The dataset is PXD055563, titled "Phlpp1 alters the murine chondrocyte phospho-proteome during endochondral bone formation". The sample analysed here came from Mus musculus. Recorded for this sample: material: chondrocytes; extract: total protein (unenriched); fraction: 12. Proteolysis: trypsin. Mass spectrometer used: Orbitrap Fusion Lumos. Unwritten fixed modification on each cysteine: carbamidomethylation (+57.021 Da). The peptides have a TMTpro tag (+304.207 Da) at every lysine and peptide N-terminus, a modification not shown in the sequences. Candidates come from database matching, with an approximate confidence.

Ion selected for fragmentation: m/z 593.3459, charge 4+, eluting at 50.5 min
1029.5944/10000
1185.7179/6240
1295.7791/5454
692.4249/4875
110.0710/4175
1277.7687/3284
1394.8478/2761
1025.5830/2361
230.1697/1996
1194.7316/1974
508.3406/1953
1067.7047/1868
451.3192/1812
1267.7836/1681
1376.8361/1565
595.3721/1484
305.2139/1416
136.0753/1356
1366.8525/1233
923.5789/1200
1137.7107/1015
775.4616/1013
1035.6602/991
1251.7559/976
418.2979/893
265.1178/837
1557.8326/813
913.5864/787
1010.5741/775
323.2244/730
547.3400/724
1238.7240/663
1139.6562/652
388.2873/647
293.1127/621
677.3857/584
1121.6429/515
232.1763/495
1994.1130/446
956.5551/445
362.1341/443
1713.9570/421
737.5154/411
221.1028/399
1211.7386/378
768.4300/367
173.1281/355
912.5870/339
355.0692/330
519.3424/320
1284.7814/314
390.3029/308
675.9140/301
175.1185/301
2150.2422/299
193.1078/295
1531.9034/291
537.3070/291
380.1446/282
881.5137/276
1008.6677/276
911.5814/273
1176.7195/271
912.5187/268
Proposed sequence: KGEITGTVHM(+15.99)PSGK (99%)
Modifications: oxidation on M10
Molecular formula: C85[13C]21H179N21[15N]6O30S
Monoisotopic mass: 2369.3559 Da
Mass error: -0.6 ppm
Share of listed intensity explained: 47%
Bonds covered: 11 of 13
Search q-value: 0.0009
Source protein: Filamin-B (Flnb, Q80X90)
Location: 1757-1770
Assignments: immonium H = 110.0710 | intact tag = 305.2139 | y1+ = 451.3192 | y2+ = 508.3406 | y3+ = 595.3721 | y4+ = 692.4249 | b1+ = 737.5154 | y5-CH4SO+ = 775.4616 | y6-CH4SO+ = 912.5187 | b3+ = 923.5789 | b5+ = 1137.7107 | b6-H2O+ = 1176.7195 | b6+ = 1194.7316 | a7+ = 1267.7836 | b7-H2O+ = 1277.7687 | b7+ = 1295.7791 | a8+ = 1366.8525 | b8-H2O+ = 1376.8361 | b8+ = 1394.8478 | b9+ = 1531.9034